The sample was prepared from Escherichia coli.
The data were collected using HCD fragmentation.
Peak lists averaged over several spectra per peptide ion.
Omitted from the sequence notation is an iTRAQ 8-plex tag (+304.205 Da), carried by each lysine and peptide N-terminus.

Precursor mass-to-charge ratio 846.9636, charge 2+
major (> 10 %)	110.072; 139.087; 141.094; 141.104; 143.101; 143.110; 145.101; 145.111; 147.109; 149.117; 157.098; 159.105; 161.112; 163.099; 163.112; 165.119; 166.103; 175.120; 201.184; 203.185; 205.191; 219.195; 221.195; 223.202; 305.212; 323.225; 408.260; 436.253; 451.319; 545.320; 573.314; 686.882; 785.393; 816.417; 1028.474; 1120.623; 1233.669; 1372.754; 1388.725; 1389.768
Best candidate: MHPDQDTLK
Est. probability: 0.99
Calculated monoisotopic mass: 1691.9126 Da; Intensity explained: 30%; Taxon: Escherichia coli
Fragment matches: 110.07 H immonium, 305.21 tag ion, 408.26 a1, 436.25 b1, 451.32 y1, 545.32 a2, 573.31 b2, 785.39 b4, 1028.47 b6, 1120.62 y7